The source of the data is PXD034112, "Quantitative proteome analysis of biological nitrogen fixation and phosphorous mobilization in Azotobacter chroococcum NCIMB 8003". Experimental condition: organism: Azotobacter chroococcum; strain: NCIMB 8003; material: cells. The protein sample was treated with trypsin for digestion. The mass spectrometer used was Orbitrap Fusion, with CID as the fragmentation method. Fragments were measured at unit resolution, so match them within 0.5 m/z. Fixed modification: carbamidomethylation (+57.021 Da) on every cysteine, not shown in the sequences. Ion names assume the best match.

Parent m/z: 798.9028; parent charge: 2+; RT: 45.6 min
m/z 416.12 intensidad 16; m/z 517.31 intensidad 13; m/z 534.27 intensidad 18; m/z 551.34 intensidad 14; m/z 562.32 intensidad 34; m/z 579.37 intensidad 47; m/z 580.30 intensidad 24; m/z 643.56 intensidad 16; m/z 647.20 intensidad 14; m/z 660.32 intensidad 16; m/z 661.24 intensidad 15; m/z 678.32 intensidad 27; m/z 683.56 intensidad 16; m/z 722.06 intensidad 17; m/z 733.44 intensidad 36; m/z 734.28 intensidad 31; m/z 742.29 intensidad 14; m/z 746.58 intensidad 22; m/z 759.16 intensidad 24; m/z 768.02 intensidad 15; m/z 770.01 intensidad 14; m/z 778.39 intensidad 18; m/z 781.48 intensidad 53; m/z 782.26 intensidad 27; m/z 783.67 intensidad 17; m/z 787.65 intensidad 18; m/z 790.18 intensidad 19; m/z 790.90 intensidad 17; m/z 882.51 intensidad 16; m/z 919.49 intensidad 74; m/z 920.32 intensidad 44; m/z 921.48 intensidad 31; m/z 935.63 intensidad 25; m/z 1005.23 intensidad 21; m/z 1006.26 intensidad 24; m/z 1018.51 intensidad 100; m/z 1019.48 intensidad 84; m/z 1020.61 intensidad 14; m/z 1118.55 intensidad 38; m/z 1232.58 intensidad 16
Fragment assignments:
517.31  y4
733.44  y6
919.49  y8
1018.51  y9
579.37  b5
678.32  b6
562.32  b5-NH3
660.32  b6-H2O
551.34  a5
790.18  p-H2O++
920.32  y8 iso1
Possible identities:
1. YTTNVVDASEEQIK (confidence 0.90)
Modified residues: none
Elemental formula: C68H109N17O27
Mass error: +14.5 ppm
Intensity explained: 39%
Bond coverage: 4 of 13
Order not fixed by the main ion series: Y1-V5, D7-A8, S9-E10, E11-K14